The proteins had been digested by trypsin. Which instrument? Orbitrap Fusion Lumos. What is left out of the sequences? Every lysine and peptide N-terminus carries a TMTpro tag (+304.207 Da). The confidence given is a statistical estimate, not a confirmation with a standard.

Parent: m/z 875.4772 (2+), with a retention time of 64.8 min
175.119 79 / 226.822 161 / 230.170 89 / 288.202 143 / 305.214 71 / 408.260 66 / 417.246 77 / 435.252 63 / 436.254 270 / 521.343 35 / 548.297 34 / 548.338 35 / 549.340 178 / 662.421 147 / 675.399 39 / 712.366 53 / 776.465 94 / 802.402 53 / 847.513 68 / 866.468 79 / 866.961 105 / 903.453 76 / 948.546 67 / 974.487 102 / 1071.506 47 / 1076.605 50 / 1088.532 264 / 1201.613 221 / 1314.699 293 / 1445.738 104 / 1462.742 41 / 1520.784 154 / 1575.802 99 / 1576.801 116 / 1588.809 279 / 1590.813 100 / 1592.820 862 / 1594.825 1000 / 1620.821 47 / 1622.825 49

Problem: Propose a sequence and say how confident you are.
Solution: MLINATQQEELR
Confidence: confident, 99%
Close rivals: n/a

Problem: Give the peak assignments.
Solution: y(1) = 175.119 | y(2) = 288.202 | y(3) = 417.246 | y(6) = 802.402 | y(7) = 903.453 | y(8) = 974.487 | y(9) = 1088.532 | y(10) = 1201.613 | y(11) = 1314.699 | b(1) = 436.254 | b(2) = 549.340 | b(3) = 662.421 | b(4) = 776.465 | b(6) = 948.546 | b(7) = 1076.605 | b(10) = 1462.742 | y(9)-NH3 = 1071.506 | a(1) = 408.260 | a(2) = 521.343 | p-H2O++ = 866.468 | p-NH3++ = 866.961 | intact tag = 305.214

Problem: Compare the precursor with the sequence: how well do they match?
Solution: m/z calculated: 875.4781. Resulting error: -1.0 ppm.

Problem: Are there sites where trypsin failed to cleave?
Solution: No missed cleavages.